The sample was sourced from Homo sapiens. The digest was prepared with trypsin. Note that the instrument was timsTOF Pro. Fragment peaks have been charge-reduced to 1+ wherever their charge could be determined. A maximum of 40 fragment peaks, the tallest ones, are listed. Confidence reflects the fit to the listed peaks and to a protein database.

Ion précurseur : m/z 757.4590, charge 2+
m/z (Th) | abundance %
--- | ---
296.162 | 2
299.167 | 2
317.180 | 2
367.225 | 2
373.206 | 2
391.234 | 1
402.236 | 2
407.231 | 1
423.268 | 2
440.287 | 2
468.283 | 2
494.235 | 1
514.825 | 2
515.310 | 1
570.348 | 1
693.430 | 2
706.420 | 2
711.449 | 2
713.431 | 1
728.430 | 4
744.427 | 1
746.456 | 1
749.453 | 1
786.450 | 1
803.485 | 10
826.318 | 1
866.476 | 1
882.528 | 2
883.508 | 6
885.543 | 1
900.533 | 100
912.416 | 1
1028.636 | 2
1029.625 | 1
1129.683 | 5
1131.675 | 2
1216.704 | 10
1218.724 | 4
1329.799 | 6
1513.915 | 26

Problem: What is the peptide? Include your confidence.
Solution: AILSTKPPGTFLLR - secure, 99%

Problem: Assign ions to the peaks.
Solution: {"y6": 706.42, "y7": 803.49, "y7 2+": 402.24, "y8": 900.53, "y9": 1028.64, "y9 2+": 514.83, "y10": 1129.68, "y11": 1216.70, "y12": 1329.80, "b7": 711.45, "y7-NH3": 786.45, "y8-H2O": 882.53, "y8-NH3": 883.51, "y13-NH3 2+": 713.43, "b5-H2O": 468.28, "b7-H2O": 693.43, "p": 1513.92}

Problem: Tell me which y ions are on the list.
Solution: y6, y7, y8, y9, y10, y11 and y12.